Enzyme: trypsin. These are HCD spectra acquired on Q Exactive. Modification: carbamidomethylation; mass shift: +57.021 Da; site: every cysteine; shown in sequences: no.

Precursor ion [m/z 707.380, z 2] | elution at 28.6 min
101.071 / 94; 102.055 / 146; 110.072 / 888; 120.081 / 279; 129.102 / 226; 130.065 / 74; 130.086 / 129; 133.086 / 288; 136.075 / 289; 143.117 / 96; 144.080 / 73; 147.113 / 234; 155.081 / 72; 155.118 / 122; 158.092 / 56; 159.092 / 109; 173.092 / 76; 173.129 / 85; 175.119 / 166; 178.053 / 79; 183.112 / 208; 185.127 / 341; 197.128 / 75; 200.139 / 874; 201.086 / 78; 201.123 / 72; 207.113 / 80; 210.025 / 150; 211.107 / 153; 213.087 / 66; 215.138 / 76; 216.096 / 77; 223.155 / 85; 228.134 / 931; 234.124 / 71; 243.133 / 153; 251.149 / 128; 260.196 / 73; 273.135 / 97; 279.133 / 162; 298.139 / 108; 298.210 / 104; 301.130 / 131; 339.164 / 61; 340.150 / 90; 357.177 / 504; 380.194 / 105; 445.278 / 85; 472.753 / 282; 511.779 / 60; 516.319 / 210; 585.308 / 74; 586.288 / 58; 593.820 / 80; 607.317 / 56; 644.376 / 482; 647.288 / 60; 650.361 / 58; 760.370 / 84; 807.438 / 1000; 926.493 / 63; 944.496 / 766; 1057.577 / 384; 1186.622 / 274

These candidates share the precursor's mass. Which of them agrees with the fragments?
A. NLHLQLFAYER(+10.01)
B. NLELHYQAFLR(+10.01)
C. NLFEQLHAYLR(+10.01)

(B)
The matched b and y ions number 5 for A, 15 for B and 6 for C.

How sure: high
Annotated peaks: 101.071 (immonium Q), 102.055 (immonium E), 110.072 (immonium H), 120.081 (immonium F), 136.075 (immonium Y), 185.127 (y1), 200.139 (a2), 211.107 (b2-17), 215.138 (internal LE-28), 223.155 (internal LH-28), 228.134 (b2), 243.133 (internal LE), 251.149 (internal LH), 273.135 (internal HY-28), 298.210 (y2), 301.130 (internal HY), 339.164 (b3-18), 340.150 (b3-17), 357.177 (b3), 380.194 (internal ELH), 445.278 (y3), 472.753 (y7(2+)), 516.319 (y4), 585.308 (y9-17(2+)), 593.820 (y9(2+)), 607.317 (b5), 644.376 (y5), 650.361 (y10(2+)), 807.438 (y6), 944.496 (y7), 1057.577 (y8), 1186.622 (y9)